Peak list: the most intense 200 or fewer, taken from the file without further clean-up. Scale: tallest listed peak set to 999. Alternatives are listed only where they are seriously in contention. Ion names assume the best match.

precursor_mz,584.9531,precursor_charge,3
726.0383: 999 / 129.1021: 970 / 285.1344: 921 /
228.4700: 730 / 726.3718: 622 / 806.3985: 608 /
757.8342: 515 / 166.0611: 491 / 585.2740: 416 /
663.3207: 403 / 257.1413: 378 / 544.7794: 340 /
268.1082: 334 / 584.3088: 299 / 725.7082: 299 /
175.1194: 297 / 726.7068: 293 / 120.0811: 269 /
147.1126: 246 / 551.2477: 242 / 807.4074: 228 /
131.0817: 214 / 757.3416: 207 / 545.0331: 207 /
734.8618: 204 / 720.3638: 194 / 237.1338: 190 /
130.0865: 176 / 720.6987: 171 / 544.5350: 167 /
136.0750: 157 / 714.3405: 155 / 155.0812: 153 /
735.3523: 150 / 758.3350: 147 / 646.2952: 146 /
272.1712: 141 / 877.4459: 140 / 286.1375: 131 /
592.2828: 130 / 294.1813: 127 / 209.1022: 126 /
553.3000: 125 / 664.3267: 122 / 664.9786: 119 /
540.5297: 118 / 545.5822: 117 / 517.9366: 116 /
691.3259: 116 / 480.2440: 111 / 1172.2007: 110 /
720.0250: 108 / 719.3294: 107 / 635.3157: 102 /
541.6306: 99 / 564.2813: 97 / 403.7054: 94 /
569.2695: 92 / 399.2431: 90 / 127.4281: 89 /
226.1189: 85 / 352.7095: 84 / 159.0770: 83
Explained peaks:
ion	m/z
y1	147.1126
y2	294.1813
y4	480.2440
y8	806.3985
y8++	403.7054
y9	877.4459
y14++	734.8618
b2	285.1344
y1-H2O	129.1021
y1-NH3	130.0865
a2	257.1413
int. APG	226.1189
int. PDKNH	592.2828
int. PDKNHA	663.3207
Imm-F	120.0811
b2 iso1	286.1375
int. PDKNHA iso1	664.3267
y8 iso1	807.4074
Top candidate: FHPDKNHAPGATDAFK - 0.90
Mods: none
Calculated mass: 1751.8380 Da
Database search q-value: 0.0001
Taxon: Homo sapiens
Order not fixed by the main ion series: F1-H2, P3-H7, P9-T12, D13-A14

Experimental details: The analysed material came from Homo sapiens. Sample conditions: strain: HEK-293T; material: nuclear extract; extract: mNeonGreen-Trap immunoprecipitation. Enzyme used for proteolysis: trypsin. Instrument: Orbitrap Exploris 480 (fragmentation by HCD).